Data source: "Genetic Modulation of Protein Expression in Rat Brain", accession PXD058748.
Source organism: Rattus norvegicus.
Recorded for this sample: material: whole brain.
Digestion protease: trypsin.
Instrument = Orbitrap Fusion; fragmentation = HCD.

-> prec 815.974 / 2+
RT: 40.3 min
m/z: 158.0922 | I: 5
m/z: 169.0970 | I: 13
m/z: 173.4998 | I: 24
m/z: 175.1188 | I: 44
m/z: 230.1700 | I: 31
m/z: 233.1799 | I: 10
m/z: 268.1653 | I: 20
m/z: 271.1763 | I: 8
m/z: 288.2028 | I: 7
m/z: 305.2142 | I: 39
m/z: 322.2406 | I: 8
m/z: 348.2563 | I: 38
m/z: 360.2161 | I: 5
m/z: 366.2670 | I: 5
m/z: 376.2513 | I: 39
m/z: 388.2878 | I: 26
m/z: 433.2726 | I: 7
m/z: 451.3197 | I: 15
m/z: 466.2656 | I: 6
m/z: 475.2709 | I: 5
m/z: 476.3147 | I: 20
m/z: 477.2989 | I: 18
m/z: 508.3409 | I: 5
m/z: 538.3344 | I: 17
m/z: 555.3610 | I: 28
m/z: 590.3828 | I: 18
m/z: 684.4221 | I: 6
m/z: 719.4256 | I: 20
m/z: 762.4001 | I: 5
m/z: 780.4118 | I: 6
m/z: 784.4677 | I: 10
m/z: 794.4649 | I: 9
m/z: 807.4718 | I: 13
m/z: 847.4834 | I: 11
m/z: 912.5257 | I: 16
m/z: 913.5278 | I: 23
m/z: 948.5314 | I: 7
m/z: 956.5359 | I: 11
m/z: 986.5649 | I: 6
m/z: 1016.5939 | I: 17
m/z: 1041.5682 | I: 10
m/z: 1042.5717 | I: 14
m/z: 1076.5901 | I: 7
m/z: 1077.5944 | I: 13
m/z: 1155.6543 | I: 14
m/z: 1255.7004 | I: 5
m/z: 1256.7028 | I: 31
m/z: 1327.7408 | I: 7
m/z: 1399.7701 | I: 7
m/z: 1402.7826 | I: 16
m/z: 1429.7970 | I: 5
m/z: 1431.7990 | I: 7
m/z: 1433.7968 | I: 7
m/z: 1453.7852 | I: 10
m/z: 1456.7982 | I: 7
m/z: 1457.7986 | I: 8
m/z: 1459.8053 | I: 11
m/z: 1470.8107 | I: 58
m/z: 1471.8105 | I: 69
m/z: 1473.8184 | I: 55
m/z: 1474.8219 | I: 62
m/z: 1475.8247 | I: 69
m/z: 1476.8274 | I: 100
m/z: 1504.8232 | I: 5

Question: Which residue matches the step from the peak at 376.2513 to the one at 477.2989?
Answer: The two peaks differ by 101.0476; this matches threonine (T), residue mass 101.0477.

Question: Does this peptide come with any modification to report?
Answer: Yes, the following: a TMTpro tag on the N-terminus.

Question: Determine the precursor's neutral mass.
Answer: (m/z − 1.00728) × 2 = 1629.933 Da.

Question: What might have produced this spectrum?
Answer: [TMTpro]-ATLEQTQPAVLR
Reliability: very high, 99%
Next best: none

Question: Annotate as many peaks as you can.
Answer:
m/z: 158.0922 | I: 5 y(1)-NH3
m/z: 169.0970 | I: 13 n/a
m/z: 173.4998 | I: 24 n/a
m/z: 175.1188 | I: 44 y(1)
m/z: 230.1700 | I: 31 n/a
m/z: 233.1799 | I: 10 n/a
m/z: 268.1653 | I: 20 PAV internal
m/z: 271.1763 | I: 8 y(2)-NH3
m/z: 288.2028 | I: 7 y(2)
m/z: 305.2142 | I: 39 intact tag
m/z: 322.2406 | I: 8 n/a
m/z: 348.2563 | I: 38 a(1)
m/z: 360.2161 | I: 5 n/a
m/z: 366.2670 | I: 5 n/a
m/z: 376.2513 | I: 39 b(1)
m/z: 388.2878 | I: 26 n/a
m/z: 433.2726 | I: 7 n/a
m/z: 451.3197 | I: 15 n/a
m/z: 466.2656 | I: 6 n/a
m/z: 475.2709 | I: 5 n/a
m/z: 476.3147 | I: 20 n/a
m/z: 477.2989 | I: 18 b(2)
m/z: 508.3409 | I: 5 n/a
m/z: 538.3344 | I: 17 y(5)-NH3
m/z: 555.3610 | I: 28 y(5)
m/z: 590.3828 | I: 18 b(3)
m/z: 684.4221 | I: 6 n/a
m/z: 719.4256 | I: 20 b(4)
m/z: 762.4001 | I: 5 n/a
m/z: 780.4118 | I: 6 n/a
m/z: 784.4677 | I: 10 y(7)
m/z: 794.4649 | I: 9 n/a
m/z: 807.4718 | I: 13 n/a
m/z: 847.4834 | I: 11 b(5)
m/z: 912.5257 | I: 16 y(8)
m/z: 913.5278 | I: 23 n/a
m/z: 948.5314 | I: 7 b(6)
m/z: 956.5359 | I: 11 n/a
m/z: 986.5649 | I: 6 n/a
m/z: 1016.5939 | I: 17 n/a
m/z: 1041.5682 | I: 10 y(9)
m/z: 1042.5717 | I: 14 n/a
m/z: 1076.5901 | I: 7 b(7)
m/z: 1077.5944 | I: 13 n/a
m/z: 1155.6543 | I: 14 n/a
m/z: 1255.7004 | I: 5 y(11)
m/z: 1256.7028 | I: 31 n/a
m/z: 1327.7408 | I: 7 n/a
m/z: 1399.7701 | I: 7 n/a
m/z: 1402.7826 | I: 16 n/a
m/z: 1429.7970 | I: 5 n/a
m/z: 1431.7990 | I: 7 n/a
m/z: 1433.7968 | I: 7 n/a
m/z: 1453.7852 | I: 10 n/a
m/z: 1456.7982 | I: 7 n/a
m/z: 1457.7986 | I: 8 n/a
m/z: 1459.8053 | I: 11 n/a
m/z: 1470.8107 | I: 58 n/a
m/z: 1471.8105 | I: 69 n/a
m/z: 1473.8184 | I: 55 n/a
m/z: 1474.8219 | I: 62 n/a
m/z: 1475.8247 | I: 69 n/a
m/z: 1476.8274 | I: 100 n/a
m/z: 1504.8232 | I: 5 n/a

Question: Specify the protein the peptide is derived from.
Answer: Voltage-dependent N-type calcium channel subunit alpha-1B (Cacna1b, Q02294), residues 1895 to 1906 (not unique: other genes encoding it, 1).

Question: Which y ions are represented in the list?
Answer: y1, y2, y5, y7, y8, y9 and y11.

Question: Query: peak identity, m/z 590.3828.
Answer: The m/z 590.3828 peak is b(3), meaning the first 3 residues (ATL), charge 1+.